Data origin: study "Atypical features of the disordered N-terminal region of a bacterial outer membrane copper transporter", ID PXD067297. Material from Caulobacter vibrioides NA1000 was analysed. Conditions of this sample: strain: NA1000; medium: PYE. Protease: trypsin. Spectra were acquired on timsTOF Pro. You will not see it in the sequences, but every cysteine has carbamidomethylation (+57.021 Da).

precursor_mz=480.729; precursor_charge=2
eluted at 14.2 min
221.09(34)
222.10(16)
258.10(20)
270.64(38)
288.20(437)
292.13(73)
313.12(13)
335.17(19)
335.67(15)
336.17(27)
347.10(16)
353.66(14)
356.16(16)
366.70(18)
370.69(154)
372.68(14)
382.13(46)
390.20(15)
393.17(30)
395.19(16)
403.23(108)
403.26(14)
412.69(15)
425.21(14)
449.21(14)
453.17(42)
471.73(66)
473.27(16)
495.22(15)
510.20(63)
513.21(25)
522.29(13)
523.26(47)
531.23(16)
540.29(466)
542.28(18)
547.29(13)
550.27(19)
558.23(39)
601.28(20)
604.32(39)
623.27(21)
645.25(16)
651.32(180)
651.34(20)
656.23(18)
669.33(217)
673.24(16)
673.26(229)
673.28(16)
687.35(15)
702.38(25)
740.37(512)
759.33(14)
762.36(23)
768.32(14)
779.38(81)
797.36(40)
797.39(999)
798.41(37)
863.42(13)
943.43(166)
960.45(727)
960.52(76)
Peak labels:
y2 +IR 288.20
y3 +D 403.23
y4 +H 540.29
y4²⁺ 270.64
y5 +E 669.33
y5²⁺ 335.17
y6 +A 740.37
y6²⁺ 370.69
y7 +G 797.39
b2 +YG 221.09
b3 +A 292.13
b5 +EH 558.23
b6 +D 673.26
y4-H2O 522.29
y4-NH3 523.26
y5-H2O 651.32
y7-H2O 779.38
y7-H2O²⁺ 390.20
b7-H2O 768.32
p-H2O²⁺ 471.73
p 960.45
internal-AEHD 453.17
internal-EHDI 495.22
Peptide: YGAEHDIR
Match confidence: 99%
Modifications: none | Explained intensity: 81% | Backbone bonds with an ion: 6 of 7 | From protein: Transcription termination/antitermination protein NusA (nusA, A0A0H3C3M7) | Location: 46-53 | Neutral mass: 959.443 Da